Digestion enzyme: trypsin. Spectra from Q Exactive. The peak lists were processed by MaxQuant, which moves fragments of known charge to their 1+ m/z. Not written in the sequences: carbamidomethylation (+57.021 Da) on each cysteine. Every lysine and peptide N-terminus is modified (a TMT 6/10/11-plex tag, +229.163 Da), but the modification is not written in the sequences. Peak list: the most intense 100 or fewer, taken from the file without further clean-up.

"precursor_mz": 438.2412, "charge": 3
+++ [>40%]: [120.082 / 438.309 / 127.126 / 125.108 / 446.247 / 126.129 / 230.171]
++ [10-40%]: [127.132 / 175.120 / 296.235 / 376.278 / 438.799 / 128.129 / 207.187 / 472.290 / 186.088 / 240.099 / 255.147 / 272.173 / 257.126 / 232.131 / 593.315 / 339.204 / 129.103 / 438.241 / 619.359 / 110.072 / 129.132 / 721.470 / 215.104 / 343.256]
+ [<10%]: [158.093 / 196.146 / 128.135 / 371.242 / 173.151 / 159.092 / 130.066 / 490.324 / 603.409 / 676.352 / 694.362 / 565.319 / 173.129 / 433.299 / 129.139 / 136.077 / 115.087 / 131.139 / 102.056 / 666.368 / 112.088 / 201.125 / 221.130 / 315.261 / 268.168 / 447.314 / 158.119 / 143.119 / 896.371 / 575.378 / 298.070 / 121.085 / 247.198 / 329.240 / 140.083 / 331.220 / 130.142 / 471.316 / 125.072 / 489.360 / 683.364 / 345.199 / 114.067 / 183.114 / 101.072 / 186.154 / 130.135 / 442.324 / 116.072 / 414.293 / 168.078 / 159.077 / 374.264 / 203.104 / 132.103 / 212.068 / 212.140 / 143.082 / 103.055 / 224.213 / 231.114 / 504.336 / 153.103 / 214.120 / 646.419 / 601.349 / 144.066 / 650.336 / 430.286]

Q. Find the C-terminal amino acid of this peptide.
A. Residue: arginine (R).

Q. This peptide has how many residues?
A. Residues: 9.

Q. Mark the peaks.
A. imm(R-NH3) 112.088; imm(F) 120.082; imm(F) isotope 121.085; tag reporter 126.129; tag reporter 127.126; tag reporter 127.132; tag reporter 128.129; tag reporter 128.135; tag reporter 129.132; tag reporter 129.139; tag reporter 130.135; tag reporter 130.142; tag reporter 131.139; y1-NH3 158.093; y1 175.120; tag ion 230.171; y2-NH3 255.147; y2 272.173; b1 331.220; y3 371.242; precursor+++ 438.241; b2 446.247; y4 472.290; a3 565.319; b3 593.315; y5-H2O 601.349; y5 619.359; a4 666.368; b4-H2O 676.352; b4 694.362

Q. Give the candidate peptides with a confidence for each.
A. TDFTFTVPR
Confidence: 99%

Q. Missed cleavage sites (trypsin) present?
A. No site was missed.

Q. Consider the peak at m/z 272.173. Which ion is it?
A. The peak at m/z 272.173 is the ion y2, which here means the last 2 residues (PR), charge 1+.

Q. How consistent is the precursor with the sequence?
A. Calc. m/z 438.2415, error -0.6 ppm.